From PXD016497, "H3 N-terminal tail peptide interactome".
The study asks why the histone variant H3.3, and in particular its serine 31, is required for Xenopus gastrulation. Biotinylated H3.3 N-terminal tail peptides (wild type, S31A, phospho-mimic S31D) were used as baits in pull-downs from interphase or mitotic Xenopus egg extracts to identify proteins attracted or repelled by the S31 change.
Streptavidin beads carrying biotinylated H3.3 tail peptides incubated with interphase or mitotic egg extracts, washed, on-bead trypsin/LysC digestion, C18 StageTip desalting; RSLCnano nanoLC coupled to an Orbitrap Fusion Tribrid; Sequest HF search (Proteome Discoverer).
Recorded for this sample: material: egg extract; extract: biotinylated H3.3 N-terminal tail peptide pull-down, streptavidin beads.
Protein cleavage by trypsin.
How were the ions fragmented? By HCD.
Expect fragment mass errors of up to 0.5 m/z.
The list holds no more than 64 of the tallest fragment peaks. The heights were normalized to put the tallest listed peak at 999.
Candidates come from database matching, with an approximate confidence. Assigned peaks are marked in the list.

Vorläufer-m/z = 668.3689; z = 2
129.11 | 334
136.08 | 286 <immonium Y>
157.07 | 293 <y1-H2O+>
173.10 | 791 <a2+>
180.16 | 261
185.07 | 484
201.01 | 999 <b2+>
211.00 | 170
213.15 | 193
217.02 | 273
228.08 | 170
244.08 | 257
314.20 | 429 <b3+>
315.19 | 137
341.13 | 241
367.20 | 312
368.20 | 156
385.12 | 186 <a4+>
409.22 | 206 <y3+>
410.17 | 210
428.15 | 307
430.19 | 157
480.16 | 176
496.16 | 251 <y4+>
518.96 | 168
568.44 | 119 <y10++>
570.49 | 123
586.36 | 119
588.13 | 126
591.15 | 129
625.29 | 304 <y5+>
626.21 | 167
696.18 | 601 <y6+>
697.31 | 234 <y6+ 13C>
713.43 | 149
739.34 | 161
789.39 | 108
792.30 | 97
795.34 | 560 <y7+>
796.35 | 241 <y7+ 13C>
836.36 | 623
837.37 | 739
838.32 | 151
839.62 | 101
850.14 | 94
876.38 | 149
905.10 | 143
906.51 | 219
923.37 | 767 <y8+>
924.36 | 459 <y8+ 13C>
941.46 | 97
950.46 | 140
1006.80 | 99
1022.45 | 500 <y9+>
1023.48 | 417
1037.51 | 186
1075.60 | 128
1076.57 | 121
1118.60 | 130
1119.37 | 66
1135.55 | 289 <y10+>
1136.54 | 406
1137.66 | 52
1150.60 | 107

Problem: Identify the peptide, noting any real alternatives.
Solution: TVLVQVAESAYR - 99%

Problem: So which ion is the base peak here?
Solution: m/z 201.01: b2+, the first 2 residues (TV), charge 1+.

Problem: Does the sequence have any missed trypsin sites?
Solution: No missed cleavages.

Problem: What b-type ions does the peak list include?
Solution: b2 and b3.